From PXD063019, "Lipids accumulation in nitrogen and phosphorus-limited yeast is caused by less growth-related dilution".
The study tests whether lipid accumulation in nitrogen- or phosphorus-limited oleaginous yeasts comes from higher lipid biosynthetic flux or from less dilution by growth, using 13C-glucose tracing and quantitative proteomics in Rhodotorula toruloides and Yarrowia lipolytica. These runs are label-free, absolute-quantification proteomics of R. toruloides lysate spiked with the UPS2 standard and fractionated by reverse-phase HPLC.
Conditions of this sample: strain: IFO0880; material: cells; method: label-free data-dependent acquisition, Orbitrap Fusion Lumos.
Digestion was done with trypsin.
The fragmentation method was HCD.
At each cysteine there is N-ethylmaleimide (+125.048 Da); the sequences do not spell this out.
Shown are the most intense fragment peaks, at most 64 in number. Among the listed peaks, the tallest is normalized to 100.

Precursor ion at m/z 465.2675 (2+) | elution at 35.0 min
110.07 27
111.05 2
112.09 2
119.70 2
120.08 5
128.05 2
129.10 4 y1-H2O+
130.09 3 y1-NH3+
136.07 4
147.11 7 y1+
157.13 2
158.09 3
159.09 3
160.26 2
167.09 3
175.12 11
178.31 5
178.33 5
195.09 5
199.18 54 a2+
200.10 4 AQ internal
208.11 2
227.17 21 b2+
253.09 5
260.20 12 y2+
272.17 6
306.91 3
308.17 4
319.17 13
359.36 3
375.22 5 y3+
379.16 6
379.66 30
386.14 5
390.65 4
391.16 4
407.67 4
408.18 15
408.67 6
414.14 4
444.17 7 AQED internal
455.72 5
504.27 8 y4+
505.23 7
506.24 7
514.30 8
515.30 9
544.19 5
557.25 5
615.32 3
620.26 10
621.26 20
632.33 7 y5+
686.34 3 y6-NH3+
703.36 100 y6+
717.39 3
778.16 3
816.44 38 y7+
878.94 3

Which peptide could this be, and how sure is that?
1. ILAQEDLK 99%

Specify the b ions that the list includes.
b2.

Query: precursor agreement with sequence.
We calculate m/z 465.2687, so the error is -2.7 ppm.